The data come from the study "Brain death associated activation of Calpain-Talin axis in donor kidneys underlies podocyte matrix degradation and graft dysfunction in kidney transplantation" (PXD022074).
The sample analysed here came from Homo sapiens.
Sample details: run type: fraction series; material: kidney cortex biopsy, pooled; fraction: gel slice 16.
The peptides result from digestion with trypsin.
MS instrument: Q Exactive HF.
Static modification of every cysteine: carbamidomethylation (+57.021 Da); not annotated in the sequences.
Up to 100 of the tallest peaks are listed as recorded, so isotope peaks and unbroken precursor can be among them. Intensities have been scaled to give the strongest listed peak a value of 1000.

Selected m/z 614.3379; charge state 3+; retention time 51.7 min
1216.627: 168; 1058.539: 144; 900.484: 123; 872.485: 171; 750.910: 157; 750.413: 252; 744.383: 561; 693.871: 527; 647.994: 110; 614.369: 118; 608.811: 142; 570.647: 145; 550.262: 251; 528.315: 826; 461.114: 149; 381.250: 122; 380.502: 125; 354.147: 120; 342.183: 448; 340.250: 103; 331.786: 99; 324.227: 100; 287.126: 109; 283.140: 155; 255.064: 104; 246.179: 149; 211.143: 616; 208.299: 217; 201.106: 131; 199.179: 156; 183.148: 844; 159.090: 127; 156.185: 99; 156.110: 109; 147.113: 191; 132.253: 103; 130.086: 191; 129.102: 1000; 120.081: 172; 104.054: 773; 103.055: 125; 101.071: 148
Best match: MPLIGLGTWKSEPGQVK
Conf.: 99%
Other contenders: none close
Calculated monoisotopic mass: 1839.9917 Da
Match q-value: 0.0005
Organism: Homo sapiens
Measured neutral mass: 1839.992 Da
Order not shown by the fragments: M1-L3, G5-L6, G7-T8, S11-E12, P13-Q15
Peak annotations:
101.071 → imm(Q)
104.054 → imm(M)
129.102 → y1-H2O
130.086 → y1-NH3
147.113 → y1
159.090 → imm(W)
183.148 → internal PL-CO
201.106 → a2
211.143 → internal PL
246.179 → y2
283.140 → internal PGQ
324.227 → internal PLI
342.183 → b3
381.250 → internal PLIG
528.315 → y5
608.811 → y11++
693.871 → y13++
744.383 → y7
750.413 → y14++
750.910 → y14++ M+1
872.485 → y8
1058.539 → y9
1216.627 → y11